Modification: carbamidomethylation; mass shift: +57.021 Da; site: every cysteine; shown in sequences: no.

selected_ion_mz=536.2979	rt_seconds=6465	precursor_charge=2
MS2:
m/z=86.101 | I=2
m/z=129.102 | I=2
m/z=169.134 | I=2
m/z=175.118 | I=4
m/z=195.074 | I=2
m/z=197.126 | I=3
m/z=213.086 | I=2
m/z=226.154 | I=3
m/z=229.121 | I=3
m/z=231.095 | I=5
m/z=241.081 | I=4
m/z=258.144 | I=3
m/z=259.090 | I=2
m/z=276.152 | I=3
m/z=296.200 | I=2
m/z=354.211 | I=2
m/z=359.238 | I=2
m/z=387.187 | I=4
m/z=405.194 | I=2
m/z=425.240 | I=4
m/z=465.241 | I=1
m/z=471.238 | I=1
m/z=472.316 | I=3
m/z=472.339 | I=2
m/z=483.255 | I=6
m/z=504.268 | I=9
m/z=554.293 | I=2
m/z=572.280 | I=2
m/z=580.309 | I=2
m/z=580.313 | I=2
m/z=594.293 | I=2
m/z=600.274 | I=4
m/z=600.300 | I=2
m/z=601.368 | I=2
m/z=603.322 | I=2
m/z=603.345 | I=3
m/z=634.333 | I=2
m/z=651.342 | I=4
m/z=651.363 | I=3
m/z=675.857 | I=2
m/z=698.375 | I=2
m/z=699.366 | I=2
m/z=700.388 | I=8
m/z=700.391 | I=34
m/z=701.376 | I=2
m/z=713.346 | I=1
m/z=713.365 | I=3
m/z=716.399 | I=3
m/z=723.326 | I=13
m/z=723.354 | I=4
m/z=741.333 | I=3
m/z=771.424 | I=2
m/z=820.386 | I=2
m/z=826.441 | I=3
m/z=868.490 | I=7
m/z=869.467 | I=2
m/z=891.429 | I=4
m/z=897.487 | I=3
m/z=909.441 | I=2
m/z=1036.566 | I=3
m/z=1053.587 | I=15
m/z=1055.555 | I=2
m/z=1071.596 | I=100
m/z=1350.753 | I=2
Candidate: QARDEILAR (prob. 90%)
Monoisotopic mass: 1070.5833 Da; Precursor error: -1.9 ppm; Matched intensity: 41%; Backbone bonds with an ion: 6 of 8; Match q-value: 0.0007; Precursor neutral mass: 1070.581 Da; Stretches of unproven order: Q1-R3
What each peak is: prec 1071.596, b(5) 600.274, y(1) 175.118, y(6) 716.399, b(6) 713.365, b(7) 826.441, b(8) 897.487, y(4) 472.316, y(6)-H2O 698.375, y(5) 601.368, y(3) 359.238, y(6)-NH3 699.366, a(5) 572.280, b(4) 471.238

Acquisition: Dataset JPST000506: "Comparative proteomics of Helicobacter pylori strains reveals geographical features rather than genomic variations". Recorded for this sample: organism: Helicobacter pylori. Enzymatic digestion was performed using trypsin.